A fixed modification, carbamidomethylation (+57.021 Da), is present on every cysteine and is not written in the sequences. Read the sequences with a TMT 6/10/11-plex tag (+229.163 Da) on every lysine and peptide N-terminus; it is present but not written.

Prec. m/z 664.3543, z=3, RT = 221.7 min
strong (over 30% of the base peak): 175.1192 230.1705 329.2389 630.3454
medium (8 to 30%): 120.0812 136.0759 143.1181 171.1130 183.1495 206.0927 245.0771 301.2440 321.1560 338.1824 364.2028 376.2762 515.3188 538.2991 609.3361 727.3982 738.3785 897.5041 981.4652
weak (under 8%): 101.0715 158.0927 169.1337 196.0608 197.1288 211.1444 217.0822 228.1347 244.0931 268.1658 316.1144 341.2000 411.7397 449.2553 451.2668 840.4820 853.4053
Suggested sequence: VWDPLGLGADEASLYR, 0.99
Mods: only the fixed ones
Calculated monoisotopic mass: 1990.0363 Da
Precursor mass error: +2.4 ppm
Order not shown by the fragments: G8-A9
Interpreted peaks: y1 (175.1192), y2 (338.1824), y3 (451.2668), y4 (538.2991), y5 (609.3361), y6 (738.3785), y7 (853.4053), y9 (981.4652), b1 (329.2389), b2 (515.3188), b3 (630.3454), b4 (727.3982), b5 (840.4820), b6 (897.5041), y1-NH3 (158.0927), y2-NH3 (321.1560), a1 (301.2440), LG-CO internal (143.1181), LG internal (171.1130), PL-CO internal (183.1495), PL internal (211.1444), DE-CO internal (217.0822), GLG internal (228.1347), GAD internal (244.0931), DE internal (245.0771), PLG internal (268.1658), ADE internal (316.1144), Y immonium (136.0759), whole tag (230.1705)

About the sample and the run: The biological material was derived from Emiliania huxleyi. The protease here was trypsin. Fragment spectra were generated by HCD and measured on Q Exactive HF.